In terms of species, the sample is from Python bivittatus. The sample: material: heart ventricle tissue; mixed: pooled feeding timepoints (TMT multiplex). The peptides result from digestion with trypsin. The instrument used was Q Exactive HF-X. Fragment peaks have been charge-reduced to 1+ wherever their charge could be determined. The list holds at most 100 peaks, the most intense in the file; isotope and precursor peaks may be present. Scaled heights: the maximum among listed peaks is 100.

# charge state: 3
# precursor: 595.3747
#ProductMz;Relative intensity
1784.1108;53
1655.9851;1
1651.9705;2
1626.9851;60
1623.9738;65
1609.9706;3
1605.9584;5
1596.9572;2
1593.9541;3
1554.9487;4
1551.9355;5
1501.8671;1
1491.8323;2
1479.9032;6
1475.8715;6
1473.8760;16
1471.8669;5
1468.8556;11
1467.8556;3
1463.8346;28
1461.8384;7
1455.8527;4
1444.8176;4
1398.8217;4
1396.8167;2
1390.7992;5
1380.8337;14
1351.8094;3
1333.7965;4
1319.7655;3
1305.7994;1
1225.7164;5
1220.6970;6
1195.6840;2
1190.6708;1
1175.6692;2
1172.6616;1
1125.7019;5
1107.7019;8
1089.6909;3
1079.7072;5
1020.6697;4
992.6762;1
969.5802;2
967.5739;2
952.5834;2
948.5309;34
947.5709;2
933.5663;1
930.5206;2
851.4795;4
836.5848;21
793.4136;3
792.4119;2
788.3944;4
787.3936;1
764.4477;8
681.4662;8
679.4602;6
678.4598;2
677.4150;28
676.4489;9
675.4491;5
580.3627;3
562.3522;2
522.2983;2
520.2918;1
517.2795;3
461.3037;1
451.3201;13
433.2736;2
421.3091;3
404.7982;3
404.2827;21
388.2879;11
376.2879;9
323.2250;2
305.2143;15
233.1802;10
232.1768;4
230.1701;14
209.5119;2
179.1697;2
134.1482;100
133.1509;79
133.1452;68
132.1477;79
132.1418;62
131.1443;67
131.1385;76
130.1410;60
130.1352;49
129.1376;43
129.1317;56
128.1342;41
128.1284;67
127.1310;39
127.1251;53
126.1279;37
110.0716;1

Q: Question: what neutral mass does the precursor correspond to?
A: That works out to 1783.102 Da: (m/z − 1.00728) × 3.

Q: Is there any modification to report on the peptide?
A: Yep: a TMTpro tag on the N-terminus, a TMTpro tag on K2 and a TMTpro tag on K8.

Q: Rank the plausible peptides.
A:
1) [+304.2071]-VK[+304.2071]PSSPEK[+304.2071]	0.99

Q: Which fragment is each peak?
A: y1 451.3201; y2 580.3627; y3 677.4150; y4 764.4477; y5 851.4795; y6 948.5309; y7 1380.8337; b1 404.2827; b2 836.5848; b4 1020.6697; b5 1107.7019; b7 1333.7965; y2-H2O 562.3522; y6-H2O 930.5206; b5-H2O 1089.6909; a1 376.2879; a4 992.6762; a5 1079.7072; a7 1305.7994; p 1784.1108; tag ion 305.2143; reporter ion 126.1279; reporter ion 127.1251; reporter ion 127.1310; reporter ion 128.1284; reporter ion 128.1342; reporter ion 129.1317; reporter ion 129.1376; reporter ion 130.1352; reporter ion 130.1410; reporter ion 131.1385; reporter ion 131.1443; reporter ion 132.1418; reporter ion 132.1477; reporter ion 133.1452; reporter ion 133.1509; reporter ion 134.1482

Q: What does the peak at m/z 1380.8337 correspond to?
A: Peak at m/z 1380.8337, assigned y7: the last 7 residues (KPSSPEK), charge 1+.

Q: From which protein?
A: Coatomer subunit epsilon (COPE, A0A9F2R7L5), residues 35 to 42.